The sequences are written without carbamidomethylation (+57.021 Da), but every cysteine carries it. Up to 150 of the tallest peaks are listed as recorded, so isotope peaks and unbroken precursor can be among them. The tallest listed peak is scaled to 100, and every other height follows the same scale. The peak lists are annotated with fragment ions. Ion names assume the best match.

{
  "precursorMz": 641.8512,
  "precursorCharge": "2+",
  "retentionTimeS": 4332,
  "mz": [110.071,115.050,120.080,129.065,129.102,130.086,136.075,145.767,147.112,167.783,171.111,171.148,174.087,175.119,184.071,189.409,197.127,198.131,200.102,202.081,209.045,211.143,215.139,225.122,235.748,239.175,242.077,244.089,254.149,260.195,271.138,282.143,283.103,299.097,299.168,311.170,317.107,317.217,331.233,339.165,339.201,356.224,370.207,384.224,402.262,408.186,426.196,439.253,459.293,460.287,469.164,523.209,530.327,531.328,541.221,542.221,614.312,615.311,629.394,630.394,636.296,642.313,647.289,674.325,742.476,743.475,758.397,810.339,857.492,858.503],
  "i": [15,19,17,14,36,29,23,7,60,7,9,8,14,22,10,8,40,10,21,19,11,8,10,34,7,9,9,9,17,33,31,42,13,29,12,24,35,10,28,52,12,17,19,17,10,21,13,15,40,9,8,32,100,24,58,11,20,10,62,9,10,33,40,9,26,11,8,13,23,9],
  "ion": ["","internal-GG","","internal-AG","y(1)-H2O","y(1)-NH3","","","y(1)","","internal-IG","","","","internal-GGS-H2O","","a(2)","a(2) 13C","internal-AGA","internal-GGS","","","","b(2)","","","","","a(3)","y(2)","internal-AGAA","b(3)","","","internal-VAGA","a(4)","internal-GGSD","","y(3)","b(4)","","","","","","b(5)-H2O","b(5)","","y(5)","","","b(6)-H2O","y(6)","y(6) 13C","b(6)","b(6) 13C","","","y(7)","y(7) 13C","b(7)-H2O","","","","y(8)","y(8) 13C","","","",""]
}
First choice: (pyro)-QIGGSDLVAGAAIK
P(correct): 0.99
Elemental formula: C56H95N15O19
Calculated monoisotopic mass: 1281.6929 Da
Error: -3.9 ppm
Backbone bonds with an ion: 11 of 13
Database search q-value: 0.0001
Source protein: Uncharacterized protein (NITMOv2_3952, A0A0K2GI95)

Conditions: The biological source of the sample is Nitrospira moscoviensis. Sample conditions: run type: fraction series; strain: M-1; genome: NZ_CP011801.1; material: cells; medium: NOB mineral salts medium with nitrite; setting: membrane bioreactor, steady state; extract: soluble protein fraction, high pH reversed-phase fractionated; fraction: high pH fraction 4. Protease for the digest: trypsin. Source instrument: Q Exactive.